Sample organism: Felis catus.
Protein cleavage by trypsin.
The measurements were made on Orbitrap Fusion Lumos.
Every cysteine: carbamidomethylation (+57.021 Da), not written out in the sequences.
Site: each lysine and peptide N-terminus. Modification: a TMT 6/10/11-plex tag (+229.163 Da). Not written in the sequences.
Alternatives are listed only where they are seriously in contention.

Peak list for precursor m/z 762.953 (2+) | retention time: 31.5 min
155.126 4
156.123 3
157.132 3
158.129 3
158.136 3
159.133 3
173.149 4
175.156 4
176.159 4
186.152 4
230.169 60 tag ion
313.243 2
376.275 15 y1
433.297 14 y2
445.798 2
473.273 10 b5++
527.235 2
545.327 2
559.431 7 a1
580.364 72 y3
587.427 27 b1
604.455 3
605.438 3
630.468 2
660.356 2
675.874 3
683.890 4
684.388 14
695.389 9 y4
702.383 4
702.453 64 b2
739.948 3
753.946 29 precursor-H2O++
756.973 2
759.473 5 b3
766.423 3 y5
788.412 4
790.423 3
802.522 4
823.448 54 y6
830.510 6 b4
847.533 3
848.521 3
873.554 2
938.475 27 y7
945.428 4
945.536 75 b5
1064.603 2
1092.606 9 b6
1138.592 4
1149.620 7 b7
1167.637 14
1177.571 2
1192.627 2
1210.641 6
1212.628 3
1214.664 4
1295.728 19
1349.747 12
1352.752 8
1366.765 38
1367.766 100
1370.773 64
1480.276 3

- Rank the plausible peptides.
  KDGADFGK
Match probability: 99%

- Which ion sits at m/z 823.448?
  The ion y6 gives the peak at m/z 823.448; it corresponds to the last 6 residues (GADFGK), charge 1+.